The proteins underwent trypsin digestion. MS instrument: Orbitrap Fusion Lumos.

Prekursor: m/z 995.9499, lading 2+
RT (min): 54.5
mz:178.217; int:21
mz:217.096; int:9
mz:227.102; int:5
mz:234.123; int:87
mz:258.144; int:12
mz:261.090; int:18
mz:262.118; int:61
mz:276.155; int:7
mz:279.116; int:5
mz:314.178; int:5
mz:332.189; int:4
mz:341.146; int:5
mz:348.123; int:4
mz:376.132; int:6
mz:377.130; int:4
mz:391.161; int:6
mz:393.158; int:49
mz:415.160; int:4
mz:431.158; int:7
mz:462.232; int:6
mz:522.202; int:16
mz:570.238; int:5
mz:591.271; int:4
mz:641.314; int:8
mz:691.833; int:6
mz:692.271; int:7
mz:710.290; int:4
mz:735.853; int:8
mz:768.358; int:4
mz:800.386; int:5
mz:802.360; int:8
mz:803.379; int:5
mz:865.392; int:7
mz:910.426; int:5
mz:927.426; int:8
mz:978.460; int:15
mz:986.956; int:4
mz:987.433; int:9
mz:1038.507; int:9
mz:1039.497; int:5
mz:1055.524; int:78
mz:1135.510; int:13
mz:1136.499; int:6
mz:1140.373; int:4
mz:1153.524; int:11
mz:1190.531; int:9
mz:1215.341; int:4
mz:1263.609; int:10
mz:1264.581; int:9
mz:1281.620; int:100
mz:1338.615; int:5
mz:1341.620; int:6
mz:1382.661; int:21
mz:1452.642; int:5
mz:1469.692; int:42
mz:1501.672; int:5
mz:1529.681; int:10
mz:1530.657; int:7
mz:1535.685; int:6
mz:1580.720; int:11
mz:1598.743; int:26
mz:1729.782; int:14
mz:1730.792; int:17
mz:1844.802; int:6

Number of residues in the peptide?
Number of residues: 16.

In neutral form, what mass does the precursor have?
Mass (neutral) 1989.885 Da, computed as (m/z − 1.00728) × 2.

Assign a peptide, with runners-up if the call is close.
NFMESTPEPRPNEWEK
Est. probability: 0.99

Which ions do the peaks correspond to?
276.16: y2 | 462.23: y3 | 591.27: y4 | 802.36: y6 | 1055.52: y8 | 1281.62: y10 | 641.31: y10²⁺ | 1382.66: y11 | 691.83: y11²⁺ | 1469.69: y12 | 1598.74: y13 | 1729.78: y14 | 865.39: y14²⁺ | 262.12: b2 | 393.16: b3 | 522.20: b4 | 710.29: b6 | 1529.68: b13 | 1844.80: b15 | 258.14: y2-H2O | 1038.51: y8-NH3 | 1263.61: y10-H2O | 1264.58: y10-NH3 | 1580.72: y13-H2O | 376.13: b3-NH3 | 692.27: b6-H2O | 234.12: a2 | 1501.67: a13 | 986.96: precursor-H2O²⁺ | 987.43: precursor-NH3²⁺ | 227.10: int PE | 261.09: int ME | 279.12: int FM | 341.15: int PNE | 348.12: int MES | 1730.79: y14 isotope